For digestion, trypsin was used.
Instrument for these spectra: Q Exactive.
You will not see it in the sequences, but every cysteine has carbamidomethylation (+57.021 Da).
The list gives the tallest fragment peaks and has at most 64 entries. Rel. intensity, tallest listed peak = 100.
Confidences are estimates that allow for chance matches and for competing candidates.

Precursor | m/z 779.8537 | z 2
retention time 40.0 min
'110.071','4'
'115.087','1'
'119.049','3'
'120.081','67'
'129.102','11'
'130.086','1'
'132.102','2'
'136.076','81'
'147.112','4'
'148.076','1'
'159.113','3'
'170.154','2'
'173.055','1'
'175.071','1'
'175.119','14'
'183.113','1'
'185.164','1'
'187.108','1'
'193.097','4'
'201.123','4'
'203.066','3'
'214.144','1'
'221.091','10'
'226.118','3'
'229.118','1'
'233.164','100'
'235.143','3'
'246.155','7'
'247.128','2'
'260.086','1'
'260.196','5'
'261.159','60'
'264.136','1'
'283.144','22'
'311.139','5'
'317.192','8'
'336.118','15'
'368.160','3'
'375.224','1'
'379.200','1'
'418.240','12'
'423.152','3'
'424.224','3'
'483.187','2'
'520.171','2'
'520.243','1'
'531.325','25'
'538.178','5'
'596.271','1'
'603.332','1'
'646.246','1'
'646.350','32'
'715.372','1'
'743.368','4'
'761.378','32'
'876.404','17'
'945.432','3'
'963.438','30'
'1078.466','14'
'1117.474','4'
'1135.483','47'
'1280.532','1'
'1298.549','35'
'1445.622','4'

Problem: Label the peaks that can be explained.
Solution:
y1 +R 175.12
y2 +A 246.16
y3 +A 317.19
y4 +T 418.24
y5 +I 531.33
y6 +D 646.35
y7 +N[Deamidated] 761.38
y8 +D 876.40
y9 +S 963.44
y10 +D 1078.47
y11 +G 1135.48
y12 +Y 1298.55
y13 +F 1445.62
b2 +IF 261.16
b3 +Y 424.22
b5 +GD 596.27
y7-H2O 743.37
y9-H2O 945.43
y11-H2O 1117.47
y12-H2O 1280.53
a2 233.16
int GD 173.06
int DS-CO 175.07
int YG-CO 193.10
int DI-CO 201.12
int DS 203.07
int YG 221.09
int DI 229.12
int GDS 260.09
int FY-CO 283.14
int FY 311.14
int YGD 336.12
int FYG 368.16
int YGDS 423.15
int FYGD 483.19
immonium F 120.08
immonium Y 136.08

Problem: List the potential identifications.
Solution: IFYGDSDN[Deamidated]DITAAR, confident, 99%

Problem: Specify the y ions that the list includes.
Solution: y1, y2, y3, y4, y5, y6, y7, y8, y9, y10, y11, y12 and y13.

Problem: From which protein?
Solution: Class B acid phosphatase (aphA, P0AE22), residues 188 to 201.